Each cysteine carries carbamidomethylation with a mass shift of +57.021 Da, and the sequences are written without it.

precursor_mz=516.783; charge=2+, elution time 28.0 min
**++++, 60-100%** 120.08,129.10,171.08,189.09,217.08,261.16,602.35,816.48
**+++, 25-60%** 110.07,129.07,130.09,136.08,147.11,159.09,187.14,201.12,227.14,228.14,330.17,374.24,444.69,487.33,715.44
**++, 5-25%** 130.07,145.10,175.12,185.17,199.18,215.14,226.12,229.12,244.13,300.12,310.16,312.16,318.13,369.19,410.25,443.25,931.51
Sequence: TDTLDLLNK
Estimated confidence: 99%
Monoisotopic mass: 1031.5499 Da
Share of listed intensity explained: 63%
Peak labels: 129.10 = y1-18 | 130.09 = y1-17 | 147.11 = y1 | 187.14 = int. TL-28 | 189.09 = a2 | 201.12 = int. LD-28 | 215.14 = int. TL | 217.08 = b2 | 229.12 = int. LD | 244.13 = y2-17 | 261.16 = y2 | 300.12 = b3-18 | 312.16 = int. DTL-18 | 318.13 = b3 | 330.17 = int. DTL | 374.24 = y3 | 443.25 = int. TLDL | 487.33 = y4 | 602.35 = y5 | 715.44 = y6 | 816.48 = y7 | 931.51 = y8

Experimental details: Sample details: organism: Plasmodium falciparum; strain: NF54; extract: streptavidin pull-down of biotinylated proteins; method: nanoLC-MS/MS Orbitrap Exploris 480 DDA positive mode. Digestion protease: trypsin. How were the ions fragmented? By HCD.